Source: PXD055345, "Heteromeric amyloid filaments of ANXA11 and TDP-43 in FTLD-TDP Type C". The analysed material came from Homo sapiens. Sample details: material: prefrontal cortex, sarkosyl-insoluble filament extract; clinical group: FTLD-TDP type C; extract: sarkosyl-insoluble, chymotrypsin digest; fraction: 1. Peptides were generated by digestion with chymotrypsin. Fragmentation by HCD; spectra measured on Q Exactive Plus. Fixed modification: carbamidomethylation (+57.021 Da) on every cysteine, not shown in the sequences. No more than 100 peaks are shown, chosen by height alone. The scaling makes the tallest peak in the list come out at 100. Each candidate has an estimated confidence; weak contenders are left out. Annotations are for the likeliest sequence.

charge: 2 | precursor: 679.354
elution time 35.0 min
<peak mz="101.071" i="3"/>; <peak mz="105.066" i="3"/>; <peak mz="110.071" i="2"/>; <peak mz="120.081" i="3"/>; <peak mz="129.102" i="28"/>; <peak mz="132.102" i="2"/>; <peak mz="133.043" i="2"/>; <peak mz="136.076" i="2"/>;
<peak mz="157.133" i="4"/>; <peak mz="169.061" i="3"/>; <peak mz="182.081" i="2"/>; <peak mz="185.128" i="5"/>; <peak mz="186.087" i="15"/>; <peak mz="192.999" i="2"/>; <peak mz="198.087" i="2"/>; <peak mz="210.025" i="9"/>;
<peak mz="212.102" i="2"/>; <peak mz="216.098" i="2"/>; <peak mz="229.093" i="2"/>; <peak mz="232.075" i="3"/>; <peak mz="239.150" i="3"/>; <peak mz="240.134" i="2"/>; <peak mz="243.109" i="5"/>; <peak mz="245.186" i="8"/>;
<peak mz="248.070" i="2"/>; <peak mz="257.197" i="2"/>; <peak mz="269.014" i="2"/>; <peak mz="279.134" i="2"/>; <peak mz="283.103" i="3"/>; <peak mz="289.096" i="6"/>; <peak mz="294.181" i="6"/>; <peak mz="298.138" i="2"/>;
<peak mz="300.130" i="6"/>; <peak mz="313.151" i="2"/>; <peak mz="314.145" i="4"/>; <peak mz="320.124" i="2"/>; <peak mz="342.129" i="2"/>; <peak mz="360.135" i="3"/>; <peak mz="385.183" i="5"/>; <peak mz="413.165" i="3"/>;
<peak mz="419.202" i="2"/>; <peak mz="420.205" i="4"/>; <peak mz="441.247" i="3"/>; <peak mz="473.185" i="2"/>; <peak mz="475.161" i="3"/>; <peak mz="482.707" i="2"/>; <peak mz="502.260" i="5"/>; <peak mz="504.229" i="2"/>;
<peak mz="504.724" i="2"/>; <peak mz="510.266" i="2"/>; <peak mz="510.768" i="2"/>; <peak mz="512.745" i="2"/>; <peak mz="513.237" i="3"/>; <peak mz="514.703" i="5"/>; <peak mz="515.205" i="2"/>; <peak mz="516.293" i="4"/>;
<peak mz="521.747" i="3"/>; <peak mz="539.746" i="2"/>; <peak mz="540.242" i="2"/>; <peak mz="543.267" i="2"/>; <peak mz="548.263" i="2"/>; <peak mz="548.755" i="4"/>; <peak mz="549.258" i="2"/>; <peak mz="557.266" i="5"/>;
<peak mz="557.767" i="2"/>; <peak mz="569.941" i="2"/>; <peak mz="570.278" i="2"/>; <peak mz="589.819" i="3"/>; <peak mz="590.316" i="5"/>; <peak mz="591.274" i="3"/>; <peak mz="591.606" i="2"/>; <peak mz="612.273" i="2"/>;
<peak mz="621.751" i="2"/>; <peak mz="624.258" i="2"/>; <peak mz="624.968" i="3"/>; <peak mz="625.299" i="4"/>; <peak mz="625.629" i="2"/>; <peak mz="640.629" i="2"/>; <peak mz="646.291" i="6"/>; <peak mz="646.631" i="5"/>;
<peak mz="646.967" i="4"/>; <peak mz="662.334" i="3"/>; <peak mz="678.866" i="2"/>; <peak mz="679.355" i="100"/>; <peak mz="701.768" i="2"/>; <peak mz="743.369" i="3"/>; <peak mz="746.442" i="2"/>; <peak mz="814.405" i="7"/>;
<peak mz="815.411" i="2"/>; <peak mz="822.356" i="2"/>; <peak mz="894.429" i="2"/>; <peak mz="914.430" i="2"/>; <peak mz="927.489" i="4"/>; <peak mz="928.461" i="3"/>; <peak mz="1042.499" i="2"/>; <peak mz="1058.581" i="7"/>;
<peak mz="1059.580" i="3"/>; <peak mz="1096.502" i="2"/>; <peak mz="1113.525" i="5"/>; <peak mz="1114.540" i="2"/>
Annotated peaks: y1 132.102; y2 245.186; y7 746.442; y10 1058.581; b2 186.087; b3 300.130; b6 612.273; b9 914.430; b10 1042.499; b10^2 521.747; b11 1113.525; b11^2 557.266; b2-17 169.061; b3-17 283.103; b10-18^2 512.745; b10-17^2 513.237; b11-17 1096.502; b11-18^2 548.263; b11-17^2 548.755; prec^2 679.355; int PSQ 313.151; int PSQK 441.247; imm Q 101.071; b11-17^2 13C 549.258; b11^2 13C 557.767; y10 13C 1059.580
Ranked matches:
  ANNPSQKSSQALL: 99%
Matched intensity: 44%
Bond coverage: 7 of 12
Protein's organism: Homo sapiens
Stretches of unproven order: A1-N2, P4-Q6, K7-S9